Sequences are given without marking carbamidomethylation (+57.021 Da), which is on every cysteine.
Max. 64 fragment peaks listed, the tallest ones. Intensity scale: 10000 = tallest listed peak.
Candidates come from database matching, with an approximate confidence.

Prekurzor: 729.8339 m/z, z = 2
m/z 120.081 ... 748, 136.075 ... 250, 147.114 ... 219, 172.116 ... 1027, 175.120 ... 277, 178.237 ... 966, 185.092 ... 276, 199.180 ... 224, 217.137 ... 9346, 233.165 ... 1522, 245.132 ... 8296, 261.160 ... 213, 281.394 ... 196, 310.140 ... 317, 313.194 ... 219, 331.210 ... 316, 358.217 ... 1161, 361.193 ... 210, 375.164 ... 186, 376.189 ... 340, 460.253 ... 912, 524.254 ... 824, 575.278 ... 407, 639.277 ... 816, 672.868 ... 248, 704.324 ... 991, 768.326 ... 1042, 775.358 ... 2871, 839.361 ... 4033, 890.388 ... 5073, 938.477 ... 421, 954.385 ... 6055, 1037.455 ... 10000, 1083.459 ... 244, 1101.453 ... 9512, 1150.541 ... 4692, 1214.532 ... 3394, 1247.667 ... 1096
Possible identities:
#1 MLIFDAEDM[+15.9949]TTR (99%)
Modifications: oxidation on M9
Error: +0.1 ppm
Backbone bonds with an ion: 8 of 11
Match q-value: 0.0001
Neutral mass: 1457.653 Da
Residues whose order the peaks leave open: M1-L2, M9-T11
What each peak is:
ion	m/z
y1	175.120
y4	524.254
y5	639.277
y6	768.326
y7	839.361
y8	954.385
y9	1101.453
y10	1214.532
b2	245.132
b3	358.217
y4-CH4SO	460.253
y5-CH4SO	575.278
y6-CH4SO	704.324
y7-CH4SO	775.358
y8-CH4SO	890.388
y9-CH4SO	1037.455
y9-H2O	1083.459
y10-CH4SO	1150.541
a2	217.137
internal IF-CO	233.165
internal IF	261.160
internal IFD	376.189
F immonium	120.081

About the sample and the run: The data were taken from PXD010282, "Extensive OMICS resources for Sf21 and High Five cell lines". The study covers Spodoptera frugiperda and Trichoplusia ni. Sample details: strain: High Five; material: cells; extract: tryptic peptides, high pH reversed-phase prefractionated; method: MaxQuant Andromeda peak list, HCD FTMS. Digestion of the proteins employed trypsin. Processing: isotope clusters collapsed and converted to charge 1; other peaks left as measured.